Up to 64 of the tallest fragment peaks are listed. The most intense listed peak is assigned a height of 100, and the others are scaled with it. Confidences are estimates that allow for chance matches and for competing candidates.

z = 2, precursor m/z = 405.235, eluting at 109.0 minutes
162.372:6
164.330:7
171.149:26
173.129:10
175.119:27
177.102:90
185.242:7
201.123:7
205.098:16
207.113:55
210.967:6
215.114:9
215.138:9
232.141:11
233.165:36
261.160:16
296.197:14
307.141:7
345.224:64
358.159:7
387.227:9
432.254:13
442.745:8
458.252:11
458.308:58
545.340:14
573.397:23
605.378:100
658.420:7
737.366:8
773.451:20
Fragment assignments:
mz,ion
175.119,y1
177.102,a2
205.098,b2
215.114,y2-NH3
232.141,y2
233.165,int. FI-CO
261.160,int. FI
345.224,y3
458.308,y4
605.378,y5
Top candidate: GFFIIGR
Reliability: 0.90
Theoretical neutral mass: 808.4596 Da
Backbone bonds with an ion: 5 of 6
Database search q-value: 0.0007
Measured neutral mass: 808.455 Da
Residues the ladder does not order: G1-F2

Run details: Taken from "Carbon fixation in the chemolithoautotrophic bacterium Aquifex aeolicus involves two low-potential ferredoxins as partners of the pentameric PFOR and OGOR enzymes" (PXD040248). Taxonomy: Aquifex aeolicus. The sample: strain: VF5; material: cells; medium: SME mineral medium with H2/CO2 and thiosulfate; time: late exponential phase; extract: soluble fraction. Digest: trypsin. Instrument used: Q Exactive. Fragmentation used: HCD.